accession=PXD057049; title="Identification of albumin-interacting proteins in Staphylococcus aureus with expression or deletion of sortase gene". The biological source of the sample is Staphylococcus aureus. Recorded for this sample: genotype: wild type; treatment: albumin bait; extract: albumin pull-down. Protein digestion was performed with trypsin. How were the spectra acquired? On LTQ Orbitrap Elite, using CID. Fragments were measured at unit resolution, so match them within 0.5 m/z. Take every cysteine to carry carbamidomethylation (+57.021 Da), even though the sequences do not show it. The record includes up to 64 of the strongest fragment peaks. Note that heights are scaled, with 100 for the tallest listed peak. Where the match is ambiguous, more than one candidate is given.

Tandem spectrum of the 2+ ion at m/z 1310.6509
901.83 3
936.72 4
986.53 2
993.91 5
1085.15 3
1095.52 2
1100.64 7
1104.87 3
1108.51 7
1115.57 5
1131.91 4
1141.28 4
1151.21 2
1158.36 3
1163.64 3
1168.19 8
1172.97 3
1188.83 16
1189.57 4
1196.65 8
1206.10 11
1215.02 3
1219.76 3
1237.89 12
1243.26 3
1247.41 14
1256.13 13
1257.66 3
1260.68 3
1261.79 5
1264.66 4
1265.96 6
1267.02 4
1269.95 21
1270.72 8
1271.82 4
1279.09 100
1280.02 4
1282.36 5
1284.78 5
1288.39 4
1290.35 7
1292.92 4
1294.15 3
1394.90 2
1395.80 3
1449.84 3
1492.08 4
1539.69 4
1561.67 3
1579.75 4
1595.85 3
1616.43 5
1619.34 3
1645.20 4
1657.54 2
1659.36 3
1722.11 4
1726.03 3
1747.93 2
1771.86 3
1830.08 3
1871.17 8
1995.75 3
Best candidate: M(+15.99)PCTEDYLSLILNRLCVLHEK (confidence 90%)
Cleavages seen: 4 of 20
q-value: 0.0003
Residues the ladder does not order: M1-P2, C3-D6, Y7-L10, I11-E20
Annotated peaks:
| m/z | ion |
|---|---|
| 1188.83 | y19^2 |
| 1237.89 | b20^2 |
| 1264.66 | y10-NH3 |
| 1394.90 | y11 |
| 1871.17 | y15 |